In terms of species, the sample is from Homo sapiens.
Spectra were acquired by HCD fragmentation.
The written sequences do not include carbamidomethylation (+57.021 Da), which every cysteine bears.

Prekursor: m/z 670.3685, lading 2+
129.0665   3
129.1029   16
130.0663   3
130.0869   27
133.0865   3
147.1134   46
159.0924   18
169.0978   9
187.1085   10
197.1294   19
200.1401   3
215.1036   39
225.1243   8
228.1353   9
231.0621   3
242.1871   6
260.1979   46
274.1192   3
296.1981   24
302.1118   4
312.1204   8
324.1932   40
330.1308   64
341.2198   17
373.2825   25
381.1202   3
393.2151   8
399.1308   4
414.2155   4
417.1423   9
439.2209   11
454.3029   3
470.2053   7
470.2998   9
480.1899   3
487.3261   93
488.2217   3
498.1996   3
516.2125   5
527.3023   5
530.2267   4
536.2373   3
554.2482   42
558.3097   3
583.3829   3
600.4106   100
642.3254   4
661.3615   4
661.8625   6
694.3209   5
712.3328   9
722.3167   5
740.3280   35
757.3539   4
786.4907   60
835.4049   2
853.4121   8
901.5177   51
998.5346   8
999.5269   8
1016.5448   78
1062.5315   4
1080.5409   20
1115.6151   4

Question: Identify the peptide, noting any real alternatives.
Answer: (-17.03)-QIVDDWLNLLK
Confidence: 99%

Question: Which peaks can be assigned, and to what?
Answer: {"y(5)": 600.41, "y(4)": 487.33, "y(8)": 1016.54, "internal VDD": 330.13, "y(6)": 786.49, "y(7)": 901.52, "y(1)": 147.11, "y(2)": 260.20, "b(5)": 554.25, "b(3)": 324.19, "internal VD": 215.10, "b(6)": 740.33, "y(1)-17": 130.09, "y(3)": 373.28, "a(3)": 296.20, "b(9)": 1080.54, "a(2)": 197.13, "imm W": 159.09, "internal LNL": 341.22, "y(1)-18": 129.10, "b(4)": 439.22, "internal VD-28": 187.11, "internal LN": 228.14, "y(4)-17": 470.30, "a(6)": 712.33, "internal DDW": 417.14, "y(8)-17": 999.53, "b(7)": 853.41, "y(8)-18": 998.53, "b(2)": 225.12, "y(2)-18": 242.19, "prec-17^2+": 661.86, "b(6)-18": 722.32, "internal WLNL": 527.30, "internal VDDW": 516.21, "internal WLN": 414.22, "prec-18^2+": 661.36, "b(9)-18": 1062.53, "y(9)": 1115.62, "internal DDWL": 530.23, "internal LNLL": 454.30, "internal DD": 231.06, "y(5)-17": 583.38, "b(5)-18": 536.24, "y(9)^2+": 558.31, "internal LN-28": 200.14, "b(7)-18": 835.40}

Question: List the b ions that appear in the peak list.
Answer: b2, b3, b4, b5, b6, b7 and b9.

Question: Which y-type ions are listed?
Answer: y1, y2, y3, y4, y5, y6, y7, y8 and y9.

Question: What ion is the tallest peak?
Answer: Peak m/z 600.4106 -> y(5): the last 5 residues (LNLLK), charge 1+.

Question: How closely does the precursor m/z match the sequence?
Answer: The computed m/z is 670.3665; the error is therefore +3.1 ppm.